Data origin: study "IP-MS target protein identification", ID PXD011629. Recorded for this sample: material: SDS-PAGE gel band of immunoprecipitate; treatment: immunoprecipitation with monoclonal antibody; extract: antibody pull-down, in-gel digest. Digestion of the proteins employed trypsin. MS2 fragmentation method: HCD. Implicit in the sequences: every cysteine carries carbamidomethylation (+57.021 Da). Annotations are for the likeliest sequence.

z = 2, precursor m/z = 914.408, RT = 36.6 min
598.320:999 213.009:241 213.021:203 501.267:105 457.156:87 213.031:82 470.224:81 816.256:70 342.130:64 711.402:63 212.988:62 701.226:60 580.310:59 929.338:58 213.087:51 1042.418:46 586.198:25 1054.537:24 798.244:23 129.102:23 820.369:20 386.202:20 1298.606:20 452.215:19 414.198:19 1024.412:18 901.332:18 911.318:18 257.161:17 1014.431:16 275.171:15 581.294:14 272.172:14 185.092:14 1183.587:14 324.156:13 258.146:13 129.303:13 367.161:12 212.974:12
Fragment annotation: [(598.320, "y5"), (501.267, "y4"), (457.156, "int PDED"), (342.130, "int PDE"), (711.402, "y6"), (701.226, "int PDEDED"), (580.310, "y5-18"), (213.087, "int PD"), (586.198, "int PDEDE"), (1054.537, "y9"), (129.102, "y1-18"), (820.369, "y14^2"), (386.202, "y3-18"), (1298.606, "y11"), (452.215, "int PPEQ"), (257.161, "y2-18"), (275.171, "y2"), (581.294, "y5-17"), (185.092, "int SP"), (1183.587, "y10"), (324.156, "int PPE"), (258.146, "a3")]
Best hit: TSPDEDEDDLLPPEQK, probability 99%
PTMs: none; Chemical formula: C76H118N18O34; Share of listed intensity explained: 63%; Backbone bonds with an ion: 8 of 15; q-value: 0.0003; Protein's organism: Homo sapiens; Neutral mass: 1826.801 Da; Stretches of unproven order: T1-S2, P3-E5, D8-L10, P13-E14, Q15-K16